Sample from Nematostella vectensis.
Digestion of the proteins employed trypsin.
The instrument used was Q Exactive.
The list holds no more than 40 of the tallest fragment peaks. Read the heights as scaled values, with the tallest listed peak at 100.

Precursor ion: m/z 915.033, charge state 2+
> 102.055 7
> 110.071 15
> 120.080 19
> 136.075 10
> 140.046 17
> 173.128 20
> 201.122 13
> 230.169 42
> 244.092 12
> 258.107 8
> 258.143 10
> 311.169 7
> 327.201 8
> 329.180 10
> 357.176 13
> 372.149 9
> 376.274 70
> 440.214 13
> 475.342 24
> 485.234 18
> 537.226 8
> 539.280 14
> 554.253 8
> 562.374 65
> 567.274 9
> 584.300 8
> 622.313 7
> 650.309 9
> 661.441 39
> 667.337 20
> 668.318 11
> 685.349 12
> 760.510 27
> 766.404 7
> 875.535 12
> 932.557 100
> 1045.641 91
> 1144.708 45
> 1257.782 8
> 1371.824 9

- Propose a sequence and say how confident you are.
  TVGAENLVIGDVVSVK(tmt) (99%)

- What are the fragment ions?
  376.274: y1, 475.342: y2, 562.374: y3, 661.441: y4, 760.510: y5, 875.535: y6, 932.557: y7, 1045.641: y8, 1144.708: y9, 1257.782: y10, 1371.824: y11, 201.122: b2, 258.143: b3, 329.180: b4, 685.349: b7, 311.169: b4-H2O, 440.214: b5-H2O, 554.253: b6-H2O, 667.337: b7-H2O, 668.318: b7-NH3, 766.404: b8-H2O, 173.128: a2, 244.092: int. EN, 258.107: int. GAE, 327.201: int. NLV, 357.176: int. ENL, 372.149: int. GAEN, 102.055: imm. E, 230.169: cleaved tag

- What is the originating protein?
  Sodium/potassium-transporting ATPase subunit alpha (NEMVEDRAFT_v1g186331, A7S6M1), residues 207 to 222.

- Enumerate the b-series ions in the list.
  b2, b3, b4 and b7.

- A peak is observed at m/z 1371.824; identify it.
  The signal at m/z 1371.824 corresponds to y11, namely the last 11 residues (NLVIGDVVSVK), charge 1+.

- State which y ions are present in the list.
  y1, y2, y3, y4, y5, y6, y7, y8, y9, y10 and y11.